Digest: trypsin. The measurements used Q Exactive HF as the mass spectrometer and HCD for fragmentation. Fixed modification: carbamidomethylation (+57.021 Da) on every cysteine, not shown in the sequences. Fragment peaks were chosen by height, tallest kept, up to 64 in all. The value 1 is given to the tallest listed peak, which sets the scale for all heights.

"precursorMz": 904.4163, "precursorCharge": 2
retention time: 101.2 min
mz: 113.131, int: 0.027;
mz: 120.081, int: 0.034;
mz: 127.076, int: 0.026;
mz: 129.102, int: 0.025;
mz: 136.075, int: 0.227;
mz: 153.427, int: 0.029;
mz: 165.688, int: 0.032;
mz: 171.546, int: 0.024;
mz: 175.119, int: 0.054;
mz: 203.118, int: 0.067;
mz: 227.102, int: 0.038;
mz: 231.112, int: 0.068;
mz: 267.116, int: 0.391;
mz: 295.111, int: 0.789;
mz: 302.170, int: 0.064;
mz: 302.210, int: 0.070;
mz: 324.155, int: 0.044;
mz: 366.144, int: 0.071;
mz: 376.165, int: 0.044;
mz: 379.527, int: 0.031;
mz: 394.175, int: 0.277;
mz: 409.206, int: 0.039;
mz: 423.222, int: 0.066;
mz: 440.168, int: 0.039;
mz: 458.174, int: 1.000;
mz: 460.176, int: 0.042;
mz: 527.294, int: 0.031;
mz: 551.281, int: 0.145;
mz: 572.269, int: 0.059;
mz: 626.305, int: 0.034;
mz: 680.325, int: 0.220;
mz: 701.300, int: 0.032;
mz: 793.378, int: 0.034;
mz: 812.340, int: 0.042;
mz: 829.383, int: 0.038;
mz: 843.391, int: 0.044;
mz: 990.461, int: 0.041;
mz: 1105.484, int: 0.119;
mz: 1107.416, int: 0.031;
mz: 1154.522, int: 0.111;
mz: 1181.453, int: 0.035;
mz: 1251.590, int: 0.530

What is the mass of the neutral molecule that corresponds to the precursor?
1806.818 Da, calculated as (m/z − 1.00728) × 2.

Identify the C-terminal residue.
Lysine, written K.

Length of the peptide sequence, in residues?
14 residues.

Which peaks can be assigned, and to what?
y3 +FDK = 409.206, y4 +Y = 572.269, y5 +E = 701.300, y6 +Q = 829.383, y9 +PEV = 1154.522, y10 +P = 1251.590, y10 2+ = 626.305, b2 +M[Oxidation]F = 295.111, b3 +Y = 458.174, y1-H2O = 129.102, y6-NH3 = 812.340, b2-CH4SO = 231.112, b3-CH4SO = 394.175, b3-H2O = 440.168, a2 = 267.116, internal PE = 227.102, internal PPE = 324.155, internal VPPE = 423.222, internal PPEVQ = 551.281, internal PPEVQE = 680.325, immonium F = 120.081, immonium Y = 136.075

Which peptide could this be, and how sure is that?
M[Oxidation]FYVPPEVQEYFDK (very strong)

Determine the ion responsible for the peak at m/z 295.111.
m/z 295.111 is due to b2, that is, the first 2 residues (MF), charge 1+.